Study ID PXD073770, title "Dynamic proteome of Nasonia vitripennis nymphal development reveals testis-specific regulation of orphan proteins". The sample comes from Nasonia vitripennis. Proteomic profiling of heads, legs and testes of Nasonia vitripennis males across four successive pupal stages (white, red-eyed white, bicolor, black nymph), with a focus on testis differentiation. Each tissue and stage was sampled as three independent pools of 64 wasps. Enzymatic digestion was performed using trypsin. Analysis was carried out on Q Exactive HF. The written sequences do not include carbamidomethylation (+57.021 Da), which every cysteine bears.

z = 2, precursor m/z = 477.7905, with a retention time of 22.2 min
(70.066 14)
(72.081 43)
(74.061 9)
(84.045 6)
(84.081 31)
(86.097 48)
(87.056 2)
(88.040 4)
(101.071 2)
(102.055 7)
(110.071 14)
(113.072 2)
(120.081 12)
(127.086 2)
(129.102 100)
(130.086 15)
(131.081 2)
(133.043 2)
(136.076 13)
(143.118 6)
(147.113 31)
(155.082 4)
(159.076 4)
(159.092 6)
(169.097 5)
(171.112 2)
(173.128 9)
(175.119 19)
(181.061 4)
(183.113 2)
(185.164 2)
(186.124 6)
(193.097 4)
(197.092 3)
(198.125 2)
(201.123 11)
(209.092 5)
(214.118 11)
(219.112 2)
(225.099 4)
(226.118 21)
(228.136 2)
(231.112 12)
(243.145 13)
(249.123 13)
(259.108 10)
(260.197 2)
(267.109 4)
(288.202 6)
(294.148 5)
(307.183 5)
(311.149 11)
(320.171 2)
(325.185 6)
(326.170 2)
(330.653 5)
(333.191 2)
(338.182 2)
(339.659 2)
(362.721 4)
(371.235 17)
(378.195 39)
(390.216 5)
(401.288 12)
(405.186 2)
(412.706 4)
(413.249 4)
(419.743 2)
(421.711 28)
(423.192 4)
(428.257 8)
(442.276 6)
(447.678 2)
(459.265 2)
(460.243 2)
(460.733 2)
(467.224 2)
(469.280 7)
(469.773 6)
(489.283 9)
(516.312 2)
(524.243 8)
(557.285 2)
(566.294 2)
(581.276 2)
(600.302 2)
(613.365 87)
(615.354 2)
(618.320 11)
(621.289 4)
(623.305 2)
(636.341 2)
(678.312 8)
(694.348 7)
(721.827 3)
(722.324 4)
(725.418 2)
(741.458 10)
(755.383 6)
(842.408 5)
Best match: VNKPDIIR (prob. 0.99)
Mods: none
Theoretical neutral mass: 953.5658 Da
Share of listed intensity explained: 37%
Protein: Uncharacterized protein (100123908, A0A7M7QZR4)
Taxon: Nasonia vitripennis
Order taken from the database: none
Fragment ions:
175.119  y1
288.202  y2
401.288  y3
516.312  y4
613.365  y5
307.183  y5++
741.458  y6
371.235  y6++
428.257  y7++
214.118  b2
362.721  y6-NH3++
419.743  y7-NH3++
197.092  b2-NH3
325.185  b3-NH3
186.124  a2
469.280  prec-NH3++
326.170  PDI internal
70.066  imm. P
72.081  imm. V
84.081  imm. K-NH3
86.097  imm. L/I
87.056  imm. N
88.040  imm. D
Apparently also in the isolation window: LSHEVGWK, charge 2, m/z 478.25; its peaks: y1 147.113, b2 201.123, y2 333.191, b3 338.182, y3 390.216, b4 467.224, y4 489.283, b5 566.294, y5 618.320, y6 755.383